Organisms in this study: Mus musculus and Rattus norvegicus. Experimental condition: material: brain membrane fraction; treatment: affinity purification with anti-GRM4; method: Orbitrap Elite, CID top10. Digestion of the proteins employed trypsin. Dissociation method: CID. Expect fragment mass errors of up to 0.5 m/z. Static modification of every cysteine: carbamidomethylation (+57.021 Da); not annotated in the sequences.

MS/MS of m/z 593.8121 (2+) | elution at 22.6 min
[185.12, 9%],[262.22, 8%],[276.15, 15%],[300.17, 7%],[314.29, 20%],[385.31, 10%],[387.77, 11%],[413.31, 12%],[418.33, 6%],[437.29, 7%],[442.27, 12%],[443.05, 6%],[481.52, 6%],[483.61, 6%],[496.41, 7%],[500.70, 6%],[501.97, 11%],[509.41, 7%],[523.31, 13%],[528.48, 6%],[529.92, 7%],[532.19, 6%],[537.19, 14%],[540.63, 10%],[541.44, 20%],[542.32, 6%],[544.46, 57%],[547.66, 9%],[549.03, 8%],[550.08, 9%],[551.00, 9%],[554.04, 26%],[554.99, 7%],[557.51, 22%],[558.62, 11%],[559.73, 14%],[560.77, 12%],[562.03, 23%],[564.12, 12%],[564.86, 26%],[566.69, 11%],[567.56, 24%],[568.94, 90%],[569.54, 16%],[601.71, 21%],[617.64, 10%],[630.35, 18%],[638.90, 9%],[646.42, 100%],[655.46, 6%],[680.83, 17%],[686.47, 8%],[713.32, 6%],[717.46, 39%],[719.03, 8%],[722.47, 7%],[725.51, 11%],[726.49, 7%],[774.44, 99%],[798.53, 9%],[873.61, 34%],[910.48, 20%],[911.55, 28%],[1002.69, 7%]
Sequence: IAEVGAGGNKS[Formyl]R (45%); else IAEVGAGGNK[Formyl]SR (40%)
Localization is not certain.
Source protein: Transcriptional activator protein Pur-alpha (Pura, P42669); Taxon: Mus musculus; Measured neutral mass: 1185.610 Da
Matched peaks under the best match: {"b2": 185.12, "b3": 314.29, "a4": 385.31, "y8++": 387.77, "b4": 413.31, "y3": 418.33, "y9++": 437.29, "a5": 442.27, "y10++": 501.97, "b6-H2O": 523.31, "y11-H2O++": 528.48, "b6": 541.44, "b6 13C": 542.32, "y6": 646.42, "b8": 655.46, "y7": 717.46, "y8": 774.44, "y9": 873.61, "y10": 1002.69}